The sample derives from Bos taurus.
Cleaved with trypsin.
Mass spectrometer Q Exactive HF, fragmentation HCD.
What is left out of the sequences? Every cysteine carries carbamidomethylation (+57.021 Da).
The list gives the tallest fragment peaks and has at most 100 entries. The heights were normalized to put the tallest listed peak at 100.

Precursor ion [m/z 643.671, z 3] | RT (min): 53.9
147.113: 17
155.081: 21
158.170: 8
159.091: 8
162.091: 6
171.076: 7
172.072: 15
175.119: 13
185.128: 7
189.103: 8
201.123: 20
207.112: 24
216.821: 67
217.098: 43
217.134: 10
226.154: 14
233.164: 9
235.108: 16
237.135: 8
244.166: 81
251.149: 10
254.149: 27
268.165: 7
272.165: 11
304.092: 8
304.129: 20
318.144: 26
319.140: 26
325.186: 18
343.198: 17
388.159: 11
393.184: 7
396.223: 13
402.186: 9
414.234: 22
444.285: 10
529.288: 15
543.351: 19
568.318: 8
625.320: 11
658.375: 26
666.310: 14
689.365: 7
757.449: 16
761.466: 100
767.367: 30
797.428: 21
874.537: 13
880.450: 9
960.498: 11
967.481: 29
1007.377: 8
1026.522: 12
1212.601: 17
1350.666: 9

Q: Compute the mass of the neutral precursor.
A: Computed: 1927.991 Da. Method: (m/z − 1.00728) × 3.

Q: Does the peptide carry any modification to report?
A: Negative.

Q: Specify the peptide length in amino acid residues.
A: It contains 19 residues.

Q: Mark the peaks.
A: [(147.113, "y1"), (244.166, "y2"), (444.285, "y4"), (543.351, "y5"), (658.375, "y6"), (757.449, "y7"), (1212.601, "y12"), (797.428, "y16^2+"), (235.108, "b2"), (226.154, "y2-H2O"), (217.098, "b2-H2O"), (318.144, "b3-H2O"), (207.112, "a2"), (254.149, "int PGV"), (414.234, "int VKGE")]

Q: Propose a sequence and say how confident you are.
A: FSTPGVKGEGPDVDVSLPK
ID confidence: 0.99

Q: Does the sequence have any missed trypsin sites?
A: Yes; the enzyme missed 1, after K7.

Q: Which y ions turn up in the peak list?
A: y1, y2, y4, y5, y6, y7, y12 and y16.